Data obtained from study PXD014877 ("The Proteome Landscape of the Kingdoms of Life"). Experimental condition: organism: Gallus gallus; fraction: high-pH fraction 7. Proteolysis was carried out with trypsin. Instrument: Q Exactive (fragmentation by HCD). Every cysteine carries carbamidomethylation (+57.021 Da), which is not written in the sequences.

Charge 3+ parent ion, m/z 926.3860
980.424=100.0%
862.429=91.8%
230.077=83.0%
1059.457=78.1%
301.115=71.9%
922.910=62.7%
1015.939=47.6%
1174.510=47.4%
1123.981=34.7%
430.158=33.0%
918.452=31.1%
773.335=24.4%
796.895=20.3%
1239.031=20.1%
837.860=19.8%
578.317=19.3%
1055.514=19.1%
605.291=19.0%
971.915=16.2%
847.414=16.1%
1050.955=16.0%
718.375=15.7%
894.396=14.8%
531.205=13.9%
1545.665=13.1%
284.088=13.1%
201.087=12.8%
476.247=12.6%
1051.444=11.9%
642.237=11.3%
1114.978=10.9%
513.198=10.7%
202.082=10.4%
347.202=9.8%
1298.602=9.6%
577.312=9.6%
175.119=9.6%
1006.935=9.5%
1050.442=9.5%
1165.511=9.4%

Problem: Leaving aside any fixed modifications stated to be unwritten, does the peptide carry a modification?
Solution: Yes, the peptide has deamidation on N9.

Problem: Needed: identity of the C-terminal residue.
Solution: Residue: arginine (R).

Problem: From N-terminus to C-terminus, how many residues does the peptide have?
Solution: 25 residues.

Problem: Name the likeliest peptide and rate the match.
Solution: NDAETESAN[+0.9840]GLESCNEHAEIEEATR
Conf.: secure, 99%
Could also be: none found

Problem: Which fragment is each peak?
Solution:
175.119,y1
201.087,AE internal
202.082,a2
230.077,b2
284.088,b3-NH3
301.115,b3
347.202,y3
430.158,b4
476.247,y4
513.198,b5-H2O
531.205,b5
605.291,y5
642.237,b6-H2O
718.375,y6
773.335,y13^2+
837.860,y14^2+
847.414,y7
894.396,y15^2+
918.452,y8
922.910,y16^2+
971.915,y17-NH3^2+
980.424,y17^2+
1006.935,y18-H2O^2+
1015.939,y18^2+
1055.514,y9
1059.457,y19^2+
1114.978,y20-H2O^2+
1123.981,y20^2+
1174.510,y21^2+
1239.031,y22^2+
1298.602,y11
1545.665,y13